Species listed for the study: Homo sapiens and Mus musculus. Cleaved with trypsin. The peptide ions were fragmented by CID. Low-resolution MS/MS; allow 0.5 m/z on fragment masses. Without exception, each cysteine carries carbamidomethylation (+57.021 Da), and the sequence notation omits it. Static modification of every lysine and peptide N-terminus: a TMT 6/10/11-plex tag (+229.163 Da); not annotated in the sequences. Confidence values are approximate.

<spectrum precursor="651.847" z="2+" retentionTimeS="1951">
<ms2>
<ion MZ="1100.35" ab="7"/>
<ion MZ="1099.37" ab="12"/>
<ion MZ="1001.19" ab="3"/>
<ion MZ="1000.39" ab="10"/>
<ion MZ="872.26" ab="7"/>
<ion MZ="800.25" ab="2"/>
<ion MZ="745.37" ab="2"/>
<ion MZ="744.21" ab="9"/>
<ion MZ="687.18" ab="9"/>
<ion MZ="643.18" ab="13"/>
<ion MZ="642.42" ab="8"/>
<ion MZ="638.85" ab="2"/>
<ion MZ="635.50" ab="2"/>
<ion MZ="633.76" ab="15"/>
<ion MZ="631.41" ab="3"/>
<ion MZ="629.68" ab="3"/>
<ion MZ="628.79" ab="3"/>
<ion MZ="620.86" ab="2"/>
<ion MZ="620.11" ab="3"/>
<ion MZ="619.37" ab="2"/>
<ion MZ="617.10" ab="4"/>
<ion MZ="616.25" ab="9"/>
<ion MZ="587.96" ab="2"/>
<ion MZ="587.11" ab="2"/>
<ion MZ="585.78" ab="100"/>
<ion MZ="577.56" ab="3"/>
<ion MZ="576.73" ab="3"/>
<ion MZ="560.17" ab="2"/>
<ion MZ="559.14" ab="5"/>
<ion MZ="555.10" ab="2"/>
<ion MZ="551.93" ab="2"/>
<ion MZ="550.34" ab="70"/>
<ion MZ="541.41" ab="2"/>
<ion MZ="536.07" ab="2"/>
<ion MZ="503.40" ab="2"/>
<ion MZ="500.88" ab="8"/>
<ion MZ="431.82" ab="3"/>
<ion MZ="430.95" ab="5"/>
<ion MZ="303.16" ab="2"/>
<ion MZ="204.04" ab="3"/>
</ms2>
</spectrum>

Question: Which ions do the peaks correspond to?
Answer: 204.04 y2, 303.16 y3, 430.95 y4, 559.14 y5, 560.17 y5 iso1, 616.25 b4, 617.10 b4 iso1, 642.42 p-H2O++, 687.18 y6, 744.21 b5, 745.37 b5 iso1, 800.25 y7, 872.26 b6, 1000.39 b7, 1099.37 b8, 1100.35 b8 iso1

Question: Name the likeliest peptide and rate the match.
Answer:
- DSAIQQQVAN, 99%

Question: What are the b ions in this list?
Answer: b4, b5, b6, b7 and b8.

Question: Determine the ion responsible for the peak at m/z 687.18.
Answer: Peak at m/z 687.18, assigned y6: the last 6 residues (QQQVAN), charge 1+.

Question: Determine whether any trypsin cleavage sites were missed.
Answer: The peptide contains none.

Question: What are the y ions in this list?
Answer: y2, y3, y4, y5, y6 and y7.